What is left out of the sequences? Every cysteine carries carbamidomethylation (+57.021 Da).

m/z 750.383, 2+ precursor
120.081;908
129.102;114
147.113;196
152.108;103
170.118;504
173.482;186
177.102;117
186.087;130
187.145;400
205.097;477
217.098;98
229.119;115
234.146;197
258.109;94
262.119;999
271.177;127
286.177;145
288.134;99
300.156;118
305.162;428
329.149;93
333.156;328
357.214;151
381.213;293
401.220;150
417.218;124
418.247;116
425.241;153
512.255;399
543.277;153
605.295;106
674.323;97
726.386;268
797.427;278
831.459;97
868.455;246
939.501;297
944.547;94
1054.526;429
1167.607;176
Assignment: FGGALDAAAK(+86.04)MFSK
Confidence: fairly confident
Alternative assignments: none close
PTMs: hydroxyisobutyrylation on K10
Calculated monoisotopic mass: 1498.7490 Da
Protein: ATP-citrate synthase (Acly, Q91V92)
Species: Mus musculus
Stretches of unproven order: F1-G2
Peak identities:
120.081;908 (imm. F)
129.102;114 (y1-H2O)
147.113;196 (y1)
152.108;103 (?)
170.118;504 (?)
173.482;186 (?)
177.102;117 (a2)
186.087;130 (GGA internal)
187.145;400 (?)
205.097;477 (b2)
217.098;98 (?)
229.119;115 (LD internal)
234.146;197 (y2)
258.109;94 (DAA internal)
262.119;999 (b3)
271.177;127 (?)
286.177;145 (AK(+86.04) internal)
288.134;99 (?)
300.156;118 (ALD internal)
305.162;428 (a4)
329.149;93 (DAAA internal)
333.156;328 (b4)
357.214;151 (AAK(+86.04) internal)
381.213;293 (y3)
401.220;150 (?)
417.218;124 (AK(+86.04)M internal)
418.247;116 (?)
425.241;153 (?)
512.255;399 (y4)
543.277;153 (?)
605.295;106 (?)
674.323;97 (?)
726.386;268 (y5)
797.427;278 (y6)
831.459;97 (?)
868.455;246 (y7)
939.501;297 (y8)
944.547;94 (?)
1054.526;429 (y9)
1167.607;176 (y10)

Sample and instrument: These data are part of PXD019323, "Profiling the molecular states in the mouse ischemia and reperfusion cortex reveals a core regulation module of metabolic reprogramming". Sample from Mus musculus. Digest: trypsin. Which instrument and fragmentation? Q Exactive Plus and HCD.